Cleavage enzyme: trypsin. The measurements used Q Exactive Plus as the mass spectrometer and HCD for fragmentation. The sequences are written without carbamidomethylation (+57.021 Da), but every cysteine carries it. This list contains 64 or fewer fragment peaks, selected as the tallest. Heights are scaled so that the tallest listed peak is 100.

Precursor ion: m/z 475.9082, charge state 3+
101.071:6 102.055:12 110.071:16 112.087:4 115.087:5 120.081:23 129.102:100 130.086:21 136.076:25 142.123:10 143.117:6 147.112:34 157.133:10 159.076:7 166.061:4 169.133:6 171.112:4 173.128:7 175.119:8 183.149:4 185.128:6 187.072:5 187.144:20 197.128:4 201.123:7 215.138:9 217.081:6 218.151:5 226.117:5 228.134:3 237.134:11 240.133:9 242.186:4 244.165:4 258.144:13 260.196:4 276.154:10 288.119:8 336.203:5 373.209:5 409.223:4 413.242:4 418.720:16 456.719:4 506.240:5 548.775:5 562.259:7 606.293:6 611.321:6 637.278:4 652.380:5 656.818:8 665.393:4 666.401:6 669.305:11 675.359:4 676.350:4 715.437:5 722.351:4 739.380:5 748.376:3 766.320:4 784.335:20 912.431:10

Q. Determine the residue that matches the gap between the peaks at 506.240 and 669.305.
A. The match is tyrosine (Y): gap 163.065, residue mass 163.063.

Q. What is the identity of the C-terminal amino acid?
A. Residue: lysine (K).

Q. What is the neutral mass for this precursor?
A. A neutral mass of 1424.703 Da follows from (m/z − 1.00728) × 3.

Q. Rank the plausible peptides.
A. ITDAIKN[Deamidated]YTEEK
Chance of being right: 99%

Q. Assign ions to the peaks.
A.
y1-H2O: 129.102
y1: 147.112
Y immonium: 136.076
y1-NH3: 130.086
a2: 187.144
y6: 784.335
y2-H2O: 258.144
E immonium: 102.055
y5: 669.305
y7: 912.431
y2: 276.154
b2: 215.138
internal-TDA: 288.119
y11²⁺: 656.818
y10²⁺: 606.293
y4: 506.240
y9²⁺: 548.775
y6-H2O: 766.320
y7²⁺: 456.719
b2-H2O: 197.128

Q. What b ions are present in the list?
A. b2.

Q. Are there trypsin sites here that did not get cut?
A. 1, C-terminal to K6.

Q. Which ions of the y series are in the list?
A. y1, y2, y4, y5, y6, y7, y9, y10 and y11.

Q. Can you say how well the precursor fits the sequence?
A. The error is -0.5 ppm relative to the theoretical m/z of 475.9084.